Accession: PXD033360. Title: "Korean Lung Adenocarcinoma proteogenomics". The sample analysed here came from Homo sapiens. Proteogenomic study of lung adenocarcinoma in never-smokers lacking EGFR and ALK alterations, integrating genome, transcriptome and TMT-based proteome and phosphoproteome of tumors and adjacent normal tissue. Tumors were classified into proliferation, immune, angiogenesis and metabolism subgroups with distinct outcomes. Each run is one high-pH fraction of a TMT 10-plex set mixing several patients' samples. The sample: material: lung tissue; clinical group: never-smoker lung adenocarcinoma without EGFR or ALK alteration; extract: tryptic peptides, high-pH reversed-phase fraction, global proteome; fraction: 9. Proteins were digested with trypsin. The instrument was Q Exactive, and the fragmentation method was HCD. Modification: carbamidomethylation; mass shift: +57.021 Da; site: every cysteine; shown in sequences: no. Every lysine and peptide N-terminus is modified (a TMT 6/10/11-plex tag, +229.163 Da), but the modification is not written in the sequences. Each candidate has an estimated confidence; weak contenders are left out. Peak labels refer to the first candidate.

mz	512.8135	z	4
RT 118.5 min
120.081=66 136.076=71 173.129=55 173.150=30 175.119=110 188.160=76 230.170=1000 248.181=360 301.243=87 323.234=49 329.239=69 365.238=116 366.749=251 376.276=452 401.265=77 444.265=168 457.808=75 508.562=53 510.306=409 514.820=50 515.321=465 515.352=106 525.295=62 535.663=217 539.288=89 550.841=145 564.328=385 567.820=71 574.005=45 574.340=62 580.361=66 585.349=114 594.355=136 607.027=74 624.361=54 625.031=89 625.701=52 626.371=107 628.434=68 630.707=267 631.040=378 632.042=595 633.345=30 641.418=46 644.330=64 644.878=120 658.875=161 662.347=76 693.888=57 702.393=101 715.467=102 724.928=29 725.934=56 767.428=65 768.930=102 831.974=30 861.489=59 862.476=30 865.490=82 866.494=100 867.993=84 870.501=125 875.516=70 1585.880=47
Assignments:
intact tag: 230.170
a1+: 301.243
y3++: 323.234
b1+: 329.239
y4++: 366.749
y1+: 376.276
b3++: 401.265
b2+: 444.265
b4++: 457.808
parent-NH3++++: 508.562
y7++: 510.306
b5++: 515.321
y2-NH3+: 515.352
y10+++: 535.663
b6++: 550.841
y8++: 567.820
y11+++: 574.005
y11+++ isotope: 574.340
b7-H2O++: 585.349
b7++: 594.355
y9++: 624.361
y3-NH3+: 628.434
b8++: 658.875
b9++: 702.393
y4-NH3+: 715.467
Suggested sequence: VDKLDASESLRK [99%]
Explained intensity: 51%; Backbone bonds with an ion: 10 of 11; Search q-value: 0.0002; Organism: Homo sapiens; Observed mass: 2047.225 Da; Order not fixed by the main ion series: L10-R11